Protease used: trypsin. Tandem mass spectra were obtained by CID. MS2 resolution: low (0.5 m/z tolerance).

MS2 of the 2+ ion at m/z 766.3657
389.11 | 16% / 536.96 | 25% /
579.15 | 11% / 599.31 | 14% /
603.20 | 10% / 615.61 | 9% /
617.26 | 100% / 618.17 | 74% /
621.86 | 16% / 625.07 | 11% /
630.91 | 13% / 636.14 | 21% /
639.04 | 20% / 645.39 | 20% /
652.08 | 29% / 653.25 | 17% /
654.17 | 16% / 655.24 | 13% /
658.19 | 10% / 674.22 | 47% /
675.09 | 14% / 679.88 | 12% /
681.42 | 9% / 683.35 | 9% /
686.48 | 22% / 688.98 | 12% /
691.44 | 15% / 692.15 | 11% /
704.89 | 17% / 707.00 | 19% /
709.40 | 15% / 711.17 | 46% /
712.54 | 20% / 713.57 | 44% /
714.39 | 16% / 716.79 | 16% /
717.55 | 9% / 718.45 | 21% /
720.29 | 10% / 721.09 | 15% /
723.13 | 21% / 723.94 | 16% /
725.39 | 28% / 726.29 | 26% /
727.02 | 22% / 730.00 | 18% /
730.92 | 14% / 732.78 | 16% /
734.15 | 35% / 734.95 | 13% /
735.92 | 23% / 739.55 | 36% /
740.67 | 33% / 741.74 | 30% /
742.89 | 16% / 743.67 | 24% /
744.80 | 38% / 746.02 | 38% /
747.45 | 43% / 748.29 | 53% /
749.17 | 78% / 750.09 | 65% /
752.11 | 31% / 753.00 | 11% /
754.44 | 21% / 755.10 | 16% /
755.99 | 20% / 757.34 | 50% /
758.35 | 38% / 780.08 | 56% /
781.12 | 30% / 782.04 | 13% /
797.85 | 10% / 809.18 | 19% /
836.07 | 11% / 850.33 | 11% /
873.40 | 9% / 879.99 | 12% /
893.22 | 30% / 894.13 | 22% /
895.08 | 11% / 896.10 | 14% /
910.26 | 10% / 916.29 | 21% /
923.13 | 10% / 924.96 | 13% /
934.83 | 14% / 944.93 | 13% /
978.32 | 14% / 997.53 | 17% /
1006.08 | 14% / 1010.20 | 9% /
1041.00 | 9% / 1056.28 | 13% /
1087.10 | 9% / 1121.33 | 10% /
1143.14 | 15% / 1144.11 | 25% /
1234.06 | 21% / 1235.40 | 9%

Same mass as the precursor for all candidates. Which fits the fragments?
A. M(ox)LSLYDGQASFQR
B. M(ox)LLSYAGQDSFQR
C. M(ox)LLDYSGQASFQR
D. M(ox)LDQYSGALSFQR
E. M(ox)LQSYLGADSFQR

M(ox)LQSYLGADSFQR, listed as E. b and y ions matched to peaks: 4 for A, 6 for B, 6 for C, 5 for D and 13 for E.

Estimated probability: 99%
Peak annotations: 780.08 -> y(7) | 757.34 -> precursor-H2O²⁺ | 734.15 -> b(6)-H2O | 752.11 -> b(6) | 893.22 -> y(8) | 781.12 -> y(7) isotope | 652.08 -> y(5) | 894.13 -> y(8) isotope | 723.13 -> y(6) | 639.04 -> b(5) | 809.18 -> b(7) | 389.11 -> b(3) | 1056.28 -> y(9) | 753.00 -> b(6) isotope